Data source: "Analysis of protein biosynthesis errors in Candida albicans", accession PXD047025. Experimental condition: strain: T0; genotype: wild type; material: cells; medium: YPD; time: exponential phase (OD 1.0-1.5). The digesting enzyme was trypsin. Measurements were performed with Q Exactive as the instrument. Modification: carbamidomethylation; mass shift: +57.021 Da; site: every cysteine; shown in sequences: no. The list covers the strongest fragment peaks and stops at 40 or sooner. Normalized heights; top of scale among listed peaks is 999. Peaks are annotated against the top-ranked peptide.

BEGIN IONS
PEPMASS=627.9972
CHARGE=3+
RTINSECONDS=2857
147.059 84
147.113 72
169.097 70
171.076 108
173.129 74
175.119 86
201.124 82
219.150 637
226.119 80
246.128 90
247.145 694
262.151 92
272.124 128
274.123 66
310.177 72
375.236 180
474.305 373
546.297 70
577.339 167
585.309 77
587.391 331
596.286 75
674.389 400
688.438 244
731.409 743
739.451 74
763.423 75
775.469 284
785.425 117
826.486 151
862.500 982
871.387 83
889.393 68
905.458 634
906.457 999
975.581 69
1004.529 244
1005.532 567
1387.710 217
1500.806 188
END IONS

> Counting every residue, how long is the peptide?
19 residues long.

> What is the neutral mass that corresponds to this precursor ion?
Taking the proton mass 1.00728 off the m/z and then multiplying by 3 gives 1880.970 Da.

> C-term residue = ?
Arginine, written R.

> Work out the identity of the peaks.
175.119 y1+
262.151 y2+
375.236 y3+
474.305 y4+
587.391 y5+
688.438 y6+
775.469 y7+
862.500 y8+
975.581 y9+
171.076 b2-H2O+
272.124 b3-H2O+
889.393 b10-H2O+

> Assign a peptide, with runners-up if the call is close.
STTPASTSSSISSTLVLSR
Estimated confidence: 99%

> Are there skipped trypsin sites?
None.

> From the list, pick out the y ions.
y1, y2, y3, y4, y5, y6, y7, y8 and y9.